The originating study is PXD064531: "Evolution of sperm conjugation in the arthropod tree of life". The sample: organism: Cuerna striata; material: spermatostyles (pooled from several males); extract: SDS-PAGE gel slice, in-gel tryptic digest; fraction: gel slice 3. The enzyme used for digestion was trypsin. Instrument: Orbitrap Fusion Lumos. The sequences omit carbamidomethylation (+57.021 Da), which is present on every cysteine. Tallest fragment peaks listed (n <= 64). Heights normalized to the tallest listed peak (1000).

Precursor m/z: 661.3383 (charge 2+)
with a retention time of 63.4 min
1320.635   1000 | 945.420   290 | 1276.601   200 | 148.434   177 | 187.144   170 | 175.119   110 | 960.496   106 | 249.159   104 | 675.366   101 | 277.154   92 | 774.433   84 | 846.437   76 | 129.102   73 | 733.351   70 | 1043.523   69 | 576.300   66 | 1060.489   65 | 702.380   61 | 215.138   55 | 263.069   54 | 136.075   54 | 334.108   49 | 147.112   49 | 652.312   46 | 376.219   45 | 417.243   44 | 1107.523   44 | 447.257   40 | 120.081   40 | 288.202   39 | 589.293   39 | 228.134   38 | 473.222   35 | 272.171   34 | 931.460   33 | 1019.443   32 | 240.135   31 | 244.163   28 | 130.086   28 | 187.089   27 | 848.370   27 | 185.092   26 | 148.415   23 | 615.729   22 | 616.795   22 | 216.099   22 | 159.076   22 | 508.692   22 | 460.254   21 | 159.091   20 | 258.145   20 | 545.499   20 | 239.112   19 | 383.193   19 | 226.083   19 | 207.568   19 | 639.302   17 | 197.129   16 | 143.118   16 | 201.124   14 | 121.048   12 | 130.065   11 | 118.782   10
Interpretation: TLM[Oxidation]DAVVEATQK
Reliability: 99%
PTMs: oxidation on M3
Chemical formula: C55H96N14O21S
Monoisotopic mass: 1320.6595 Da
Error: +1.9 ppm
Matched intensity: 21%
Backbone bonds with an ion: 8 of 11
Measured neutral mass: 1320.662 Da
Order taken from the database: T1-L2, D4-A5, T10-Q11
Ions assigned: 147.112 is y1; 376.219 is y3; 447.257 is y4; 576.300 is y5; 675.366 is y6; 774.433 is y7; 960.496 is y9; 1107.523 is y10; 215.138 is b2; 129.102 is y1-H2O; 130.086 is y1-NH3; 258.145 is y2-NH3; 197.129 is b2-H2O; 187.144 is a2